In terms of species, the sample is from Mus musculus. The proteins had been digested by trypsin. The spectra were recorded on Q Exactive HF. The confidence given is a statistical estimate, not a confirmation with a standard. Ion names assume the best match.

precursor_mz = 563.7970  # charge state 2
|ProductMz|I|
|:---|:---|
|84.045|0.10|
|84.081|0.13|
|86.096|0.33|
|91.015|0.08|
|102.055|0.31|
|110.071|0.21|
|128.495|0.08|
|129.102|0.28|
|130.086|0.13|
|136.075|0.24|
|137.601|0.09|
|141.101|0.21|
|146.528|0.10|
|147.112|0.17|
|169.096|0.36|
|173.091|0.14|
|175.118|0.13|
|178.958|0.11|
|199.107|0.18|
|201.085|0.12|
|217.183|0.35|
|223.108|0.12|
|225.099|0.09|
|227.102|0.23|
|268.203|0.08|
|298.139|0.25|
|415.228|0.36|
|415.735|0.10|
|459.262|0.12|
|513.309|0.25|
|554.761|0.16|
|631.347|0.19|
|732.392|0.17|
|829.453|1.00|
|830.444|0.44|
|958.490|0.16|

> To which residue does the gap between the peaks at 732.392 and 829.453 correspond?
The gap amounts to 97.061; the matching residue is proline (P) at residue mass 97.053.

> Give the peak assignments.
84.045 Imm-E-H2O; 102.055 Imm-E; 141.101 a2; 169.096 b2; 175.118 y1; 298.139 b3; 415.228 y9 2+; 415.735 y9 2+ iso1; 459.262 y5; 631.347 y7; 732.392 y8; 829.453 y9; 830.444 y9 iso1; 958.490 y10

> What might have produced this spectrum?
* APEPTTAAAAAR 99%

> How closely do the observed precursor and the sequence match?
Theory gives m/z 563.7962; the error is then +1.4 ppm.

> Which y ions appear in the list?
y1, y5, y7, y8, y9 and y10.

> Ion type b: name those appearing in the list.
b2 and b3.